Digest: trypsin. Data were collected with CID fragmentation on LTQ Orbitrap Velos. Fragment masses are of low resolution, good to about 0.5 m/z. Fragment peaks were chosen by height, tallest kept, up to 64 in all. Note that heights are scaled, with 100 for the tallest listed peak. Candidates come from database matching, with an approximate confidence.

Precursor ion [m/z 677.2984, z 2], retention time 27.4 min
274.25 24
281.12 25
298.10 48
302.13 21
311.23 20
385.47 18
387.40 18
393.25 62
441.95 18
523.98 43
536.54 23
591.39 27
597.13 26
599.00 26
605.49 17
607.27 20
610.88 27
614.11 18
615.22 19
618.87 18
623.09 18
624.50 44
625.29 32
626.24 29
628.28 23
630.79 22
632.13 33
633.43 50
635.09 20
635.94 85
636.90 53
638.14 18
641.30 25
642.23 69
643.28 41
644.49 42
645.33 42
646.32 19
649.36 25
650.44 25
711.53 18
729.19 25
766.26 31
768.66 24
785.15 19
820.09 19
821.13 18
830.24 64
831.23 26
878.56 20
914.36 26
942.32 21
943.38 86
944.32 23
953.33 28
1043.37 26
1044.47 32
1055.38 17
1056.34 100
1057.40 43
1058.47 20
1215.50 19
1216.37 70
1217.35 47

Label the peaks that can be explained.
m/z 298.10: b2
m/z 311.23: y2
m/z 393.25: b6++ or b3-H2O
m/z 523.98: b4
m/z 607.27: b5-H2O
m/z 729.19: y5
m/z 785.15: b6
m/z 830.24: y6
m/z 831.23: y6 M+1
m/z 914.36: b7
m/z 943.38: y7
m/z 944.32: y7 M+1
m/z 1043.37: b8
m/z 1056.34: y8
m/z 1057.40: y8 M+1
m/z 1216.37: y9
m/z 1217.35: y9 M+1

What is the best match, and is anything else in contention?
{"HC[Carbamidomethyl]LLTC[Carbamidomethyl]EEC[Carbamidomethyl]K[Label:2H(4)]": "secure"}

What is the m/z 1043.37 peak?
For m/z 1043.37, the assignment is b8: the first 8 residues (HCLLTCEE), charge 1+.

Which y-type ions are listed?
y2, y5, y6, y7, y8 and y9.